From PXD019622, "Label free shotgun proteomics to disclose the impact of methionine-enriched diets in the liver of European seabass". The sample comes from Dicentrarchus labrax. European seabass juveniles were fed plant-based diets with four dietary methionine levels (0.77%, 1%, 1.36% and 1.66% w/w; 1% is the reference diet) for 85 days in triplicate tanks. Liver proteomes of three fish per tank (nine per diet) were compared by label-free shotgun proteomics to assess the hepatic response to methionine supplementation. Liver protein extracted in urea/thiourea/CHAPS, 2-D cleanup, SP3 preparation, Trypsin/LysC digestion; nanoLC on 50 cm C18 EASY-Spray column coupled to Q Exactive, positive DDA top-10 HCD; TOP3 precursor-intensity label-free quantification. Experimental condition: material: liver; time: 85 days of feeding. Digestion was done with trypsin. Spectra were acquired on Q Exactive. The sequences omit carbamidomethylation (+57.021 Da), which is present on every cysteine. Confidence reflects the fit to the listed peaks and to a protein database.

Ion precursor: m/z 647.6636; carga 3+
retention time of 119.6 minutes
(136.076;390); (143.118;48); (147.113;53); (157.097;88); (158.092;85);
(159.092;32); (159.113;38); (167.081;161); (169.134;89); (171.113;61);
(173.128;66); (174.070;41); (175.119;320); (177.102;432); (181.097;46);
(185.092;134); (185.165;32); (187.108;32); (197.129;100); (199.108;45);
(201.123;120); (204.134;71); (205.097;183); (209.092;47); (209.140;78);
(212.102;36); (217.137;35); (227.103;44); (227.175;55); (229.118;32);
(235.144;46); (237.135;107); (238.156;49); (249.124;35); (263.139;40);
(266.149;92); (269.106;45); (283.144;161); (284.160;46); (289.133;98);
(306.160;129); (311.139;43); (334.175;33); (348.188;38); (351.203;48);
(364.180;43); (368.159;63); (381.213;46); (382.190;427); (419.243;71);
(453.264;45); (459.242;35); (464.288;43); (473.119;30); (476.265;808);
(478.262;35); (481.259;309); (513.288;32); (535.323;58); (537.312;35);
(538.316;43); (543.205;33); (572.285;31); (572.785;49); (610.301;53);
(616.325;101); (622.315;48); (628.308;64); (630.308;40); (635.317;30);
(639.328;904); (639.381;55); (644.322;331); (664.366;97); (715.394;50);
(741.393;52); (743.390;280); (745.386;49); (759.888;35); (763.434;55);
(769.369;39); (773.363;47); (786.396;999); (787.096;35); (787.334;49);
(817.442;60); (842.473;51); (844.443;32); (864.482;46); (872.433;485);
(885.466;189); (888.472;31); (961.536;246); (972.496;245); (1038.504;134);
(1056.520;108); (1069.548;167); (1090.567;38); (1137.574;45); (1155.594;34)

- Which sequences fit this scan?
  LMHVYVEPSVFYGIMR, probability 0.99

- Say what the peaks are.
  m/z 136.076: imm Y
m/z 143.118: internal-GI-CO
m/z 157.097: internal-PS-CO
m/z 158.092: y1-NH3
m/z 159.113: internal-SV-CO
m/z 167.081: internal-PS-H2O
m/z 171.113: internal-GI
m/z 175.119: y1
m/z 185.092: internal-PS
m/z 187.108: internal-SV
m/z 199.108: internal-EP-CO
m/z 201.123: internal-VE-CO
m/z 209.092: internal-EP-H2O
m/z 209.140: internal-HV-CO
m/z 217.137: a2
m/z 227.103: internal-EP
m/z 229.118: internal-VE
m/z 235.144: internal-VY-CO
m/z 237.135: internal-HV
m/z 263.139: internal-VY
m/z 266.149: internal-PSV-H2O
m/z 269.106: internal-MH
m/z 283.144: internal-FY-CO
m/z 284.160: internal-PSV
m/z 289.133: y2-NH3
m/z 306.160: y2
m/z 311.139: internal-FY
m/z 334.175: internal-SVF
m/z 364.180: b3-H2O
m/z 368.159: internal-FYG
m/z 382.190: b3
m/z 419.243: y3
m/z 453.264: a4
m/z 459.242: y4-NH3
m/z 476.265: y4
m/z 481.259: b4
m/z 616.325: a5
m/z 639.328: y5
m/z 644.322: b5
m/z 715.394: a6
m/z 743.390: b6
m/z 769.369: y6-NH3
m/z 786.396: y6
m/z 844.443: a7
m/z 872.433: b7
m/z 885.466: y7
m/z 972.496: y8
m/z 1038.504: b9-H2O
m/z 1056.520: b9
m/z 1069.548: y9
m/z 1137.574: b10-H2O
m/z 1155.594: b10